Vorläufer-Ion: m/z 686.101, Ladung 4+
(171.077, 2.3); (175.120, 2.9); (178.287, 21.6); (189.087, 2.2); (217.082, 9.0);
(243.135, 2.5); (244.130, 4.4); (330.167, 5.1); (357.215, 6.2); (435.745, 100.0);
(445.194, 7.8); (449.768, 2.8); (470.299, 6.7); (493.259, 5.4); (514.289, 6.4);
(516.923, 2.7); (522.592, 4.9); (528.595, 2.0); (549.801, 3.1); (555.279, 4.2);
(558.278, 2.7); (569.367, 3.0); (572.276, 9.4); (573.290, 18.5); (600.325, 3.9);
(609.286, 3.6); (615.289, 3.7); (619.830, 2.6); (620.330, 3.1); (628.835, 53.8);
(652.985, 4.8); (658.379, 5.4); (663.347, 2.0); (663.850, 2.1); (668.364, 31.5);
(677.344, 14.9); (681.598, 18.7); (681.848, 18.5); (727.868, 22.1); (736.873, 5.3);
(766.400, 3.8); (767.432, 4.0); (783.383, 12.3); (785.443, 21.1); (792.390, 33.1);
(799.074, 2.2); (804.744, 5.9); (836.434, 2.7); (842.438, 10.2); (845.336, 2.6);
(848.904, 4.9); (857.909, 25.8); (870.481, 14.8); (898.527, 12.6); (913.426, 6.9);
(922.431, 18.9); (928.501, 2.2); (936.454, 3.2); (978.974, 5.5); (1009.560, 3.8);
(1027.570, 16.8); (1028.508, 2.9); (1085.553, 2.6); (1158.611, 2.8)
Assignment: TDLDKLVIEMETN[Ammonia-loss]GTIDPEEAIRR, 0.75
Precursor neutral mass: 2740.375 Da
Ions assigned: 175.120 (y1); 189.087 (a2); 217.082 (b2); 243.135 (int. IE); 244.130 (int. DK); 330.167 (b3); 357.215 (int. LDK); 435.745 (y7 2+); 445.194 (b4); 449.768 (b8 2+); 470.299 (int. LDKL); 493.259 (y8 2+); 514.289 (b9 2+); 528.595 (y14 3+); 549.801 (y9 2+); 555.279 (b5-H2O); 572.276 (y15 3+); 573.290 (b5); 600.325 (y10 2+); 615.289 (y16 3+); 619.830 (y11-H2O 2+); 620.330 (y11-H2O 2+ 13C); 628.835 (y11 2+); 652.985 (y17 3+); 668.364 (b6-H2O); 677.344 (y12 2+); 681.598 (precursor-H2O 4+); 681.848 (precursor-NH3 4+); 727.868 (y13 2+); 766.400 (y20 3+); 767.432 (b7-H2O); 783.383 (y14-H2O 2+); 785.443 (b7); 792.390 (y14 2+); 804.744 (y21 3+); 842.438 (y22 3+); 848.904 (y15-H2O 2+); 857.909 (y15 2+); 870.481 (y7); 898.527 (b8); 913.426 (y16-H2O 2+); 922.431 (y16 2+); 936.454 (b17 2+); 978.974 (y17 2+); 1009.560 (b9-H2O); 1027.570 (b9); 1028.508 (y18 2+); 1158.611 (b10)

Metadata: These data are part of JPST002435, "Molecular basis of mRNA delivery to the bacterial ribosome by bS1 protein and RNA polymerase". The origin of the sample is Escherichia coli. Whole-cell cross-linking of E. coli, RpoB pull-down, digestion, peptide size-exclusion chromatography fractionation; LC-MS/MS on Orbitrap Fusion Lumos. Sample conditions: fraction: peptide SEC fraction 7. The peptides result from digestion with trypsin. Instrument: Orbitrap Fusion Lumos (fragmentation by HCD).